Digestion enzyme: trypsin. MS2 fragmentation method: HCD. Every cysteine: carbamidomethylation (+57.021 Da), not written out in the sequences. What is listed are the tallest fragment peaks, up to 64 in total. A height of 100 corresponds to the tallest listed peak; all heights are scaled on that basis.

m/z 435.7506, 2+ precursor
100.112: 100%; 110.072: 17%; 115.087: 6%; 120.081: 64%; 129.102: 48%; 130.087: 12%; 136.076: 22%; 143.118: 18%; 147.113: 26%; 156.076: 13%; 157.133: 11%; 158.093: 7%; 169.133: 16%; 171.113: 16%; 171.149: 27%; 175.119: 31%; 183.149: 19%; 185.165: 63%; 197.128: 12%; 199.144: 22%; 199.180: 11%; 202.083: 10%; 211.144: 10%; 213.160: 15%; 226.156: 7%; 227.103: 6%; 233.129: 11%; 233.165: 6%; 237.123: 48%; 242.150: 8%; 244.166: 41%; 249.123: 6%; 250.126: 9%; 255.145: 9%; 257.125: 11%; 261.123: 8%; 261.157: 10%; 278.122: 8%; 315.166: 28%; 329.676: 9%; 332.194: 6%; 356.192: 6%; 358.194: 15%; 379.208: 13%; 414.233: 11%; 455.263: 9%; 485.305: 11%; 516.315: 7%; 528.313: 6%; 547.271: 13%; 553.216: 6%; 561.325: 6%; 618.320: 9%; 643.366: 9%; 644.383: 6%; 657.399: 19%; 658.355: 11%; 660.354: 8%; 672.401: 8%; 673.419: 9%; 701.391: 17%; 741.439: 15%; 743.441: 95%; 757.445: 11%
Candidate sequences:
  LPIVDADK (prob. 90%)
PTMs: none
Calculated mass: 869.4858 Da
Mass error: +0.9 ppm
Explained intensity: 15%
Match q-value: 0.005
Residues whose order the peaks leave open: V4-D7
Explained peaks: y1-H2O at 129.102; y3-H2O at 315.166; y1 at 147.113; a2 at 183.149; y5 at 547.271; y7++ at 379.208; y1-NH3 at 130.087; b2 at 211.144; y6 at 660.354